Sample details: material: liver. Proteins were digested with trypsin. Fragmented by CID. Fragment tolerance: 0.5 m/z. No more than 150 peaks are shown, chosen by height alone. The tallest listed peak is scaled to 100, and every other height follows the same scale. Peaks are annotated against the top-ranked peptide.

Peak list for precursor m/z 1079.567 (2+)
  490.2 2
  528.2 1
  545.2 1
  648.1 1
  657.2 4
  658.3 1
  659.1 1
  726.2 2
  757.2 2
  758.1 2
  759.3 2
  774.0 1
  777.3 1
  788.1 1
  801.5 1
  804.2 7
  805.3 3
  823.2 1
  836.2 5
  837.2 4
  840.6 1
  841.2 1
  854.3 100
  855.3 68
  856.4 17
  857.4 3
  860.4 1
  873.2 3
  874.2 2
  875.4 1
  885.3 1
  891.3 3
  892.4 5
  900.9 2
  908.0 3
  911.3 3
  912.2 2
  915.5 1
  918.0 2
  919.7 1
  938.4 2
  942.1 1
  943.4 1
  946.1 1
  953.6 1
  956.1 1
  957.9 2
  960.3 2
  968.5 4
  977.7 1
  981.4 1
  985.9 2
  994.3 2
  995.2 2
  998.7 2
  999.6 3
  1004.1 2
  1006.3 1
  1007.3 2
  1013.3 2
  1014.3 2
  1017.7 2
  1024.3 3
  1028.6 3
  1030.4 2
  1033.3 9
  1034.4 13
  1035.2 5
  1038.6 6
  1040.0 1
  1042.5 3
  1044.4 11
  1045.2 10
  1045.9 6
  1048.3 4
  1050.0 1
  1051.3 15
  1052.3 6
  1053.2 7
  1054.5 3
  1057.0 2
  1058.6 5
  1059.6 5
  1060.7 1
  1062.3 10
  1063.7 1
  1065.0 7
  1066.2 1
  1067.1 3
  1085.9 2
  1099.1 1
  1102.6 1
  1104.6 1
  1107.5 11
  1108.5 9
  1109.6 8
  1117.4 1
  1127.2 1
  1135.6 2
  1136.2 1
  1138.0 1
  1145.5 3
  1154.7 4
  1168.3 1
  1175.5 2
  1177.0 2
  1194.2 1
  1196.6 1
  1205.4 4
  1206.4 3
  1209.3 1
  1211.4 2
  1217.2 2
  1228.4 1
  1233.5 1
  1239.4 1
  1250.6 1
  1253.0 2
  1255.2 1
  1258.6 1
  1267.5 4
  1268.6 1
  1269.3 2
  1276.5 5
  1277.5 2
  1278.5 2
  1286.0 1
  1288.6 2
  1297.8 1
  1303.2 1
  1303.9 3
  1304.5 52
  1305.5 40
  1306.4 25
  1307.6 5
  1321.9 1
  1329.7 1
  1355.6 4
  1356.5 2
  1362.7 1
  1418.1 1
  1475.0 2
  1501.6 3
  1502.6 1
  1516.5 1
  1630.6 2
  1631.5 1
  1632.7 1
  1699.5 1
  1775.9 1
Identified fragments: 657.2 = b5, 658.3 = b5 isotope, 804.2 = b6, 805.3 = b6 isotope, 854.3 = y8, 855.3 = y8 isotope, 891.3 = b7, 994.3 = y18++, 1033.3 = b8-H2O, 1034.4 = b8-NH3, 1035.2 = b8-NH3 isotope, 1051.3 = b8, 1052.3 = b8 isotope, 1107.5 = y11, 1108.5 = y11 isotope, 1205.4 = b10, 1206.4 = b10 isotope, 1267.5 = y12, 1268.6 = y12 isotope, 1276.5 = a11, 1304.5 = b11, 1305.5 = b11 isotope, 1501.6 = y14, 1502.6 = y14 isotope
Likeliest peptide: [+57.0215]-IPFLEFSC[+57.0215]PGVPPGLETLK (75%)
Neutral mass: 2157.119 Da